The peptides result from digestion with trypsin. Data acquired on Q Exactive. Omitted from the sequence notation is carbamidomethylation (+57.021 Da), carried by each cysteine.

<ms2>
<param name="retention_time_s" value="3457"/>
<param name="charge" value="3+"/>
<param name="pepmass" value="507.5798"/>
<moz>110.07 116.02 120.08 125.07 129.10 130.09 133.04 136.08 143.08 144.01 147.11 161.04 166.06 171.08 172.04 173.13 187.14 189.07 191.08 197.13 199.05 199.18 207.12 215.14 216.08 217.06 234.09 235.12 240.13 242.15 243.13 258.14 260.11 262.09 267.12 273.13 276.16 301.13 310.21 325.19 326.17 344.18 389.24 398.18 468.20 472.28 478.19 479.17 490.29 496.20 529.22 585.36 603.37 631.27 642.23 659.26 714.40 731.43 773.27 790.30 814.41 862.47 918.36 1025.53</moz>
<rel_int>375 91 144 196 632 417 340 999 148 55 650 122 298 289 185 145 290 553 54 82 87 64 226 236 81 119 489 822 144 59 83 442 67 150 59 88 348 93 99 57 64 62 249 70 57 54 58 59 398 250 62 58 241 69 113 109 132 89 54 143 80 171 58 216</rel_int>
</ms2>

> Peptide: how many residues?
Length: 12 residues.

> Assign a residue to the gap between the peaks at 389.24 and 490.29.
Spacing 101.05 -> threonine (T), residue mass 101.05.

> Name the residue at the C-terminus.
Lysine, i.e. K.

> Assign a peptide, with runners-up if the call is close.
CTPHYMQLTLEK (confident, 99%)

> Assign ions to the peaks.
immonium Y: 136.08
PH internal: 235.12
y1: 147.11
y1-18: 129.10
a2: 234.09
y2-18: 258.14
y1-17: 130.09
y4: 490.29
immonium H: 110.07
y2: 276.16
a1: 133.04
LT-28 internal: 187.14
b4: 496.20
y3: 389.24
y5: 603.37
LT internal: 215.14
PH-28 internal: 207.12
y8: 1025.53
y7: 862.47
b2: 262.09
b6: 790.30
y6-17: 714.40
b5: 659.26
HY internal: 301.13
y6: 731.43
HY-28 internal: 273.13
LE internal: 243.13
LT-18 internal: 197.13
PHY internal: 398.18
a5: 631.27
MQ internal: 260.11
TLE-18 internal: 326.17
TLE internal: 344.18
PHYM internal: 529.22
QL internal: 242.15
b4-18: 478.19
b7: 918.36
y5-18: 585.36
a4: 468.20
y4-18: 472.28

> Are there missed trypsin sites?
No, none.

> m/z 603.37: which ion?
That peak, m/z 603.37, is y5: the last 5 residues (LTLEK), charge 1+.

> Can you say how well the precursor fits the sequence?
Calc. m/z 507.5794, error +0.8 ppm.

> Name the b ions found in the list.
b2, b4, b5, b6 and b7.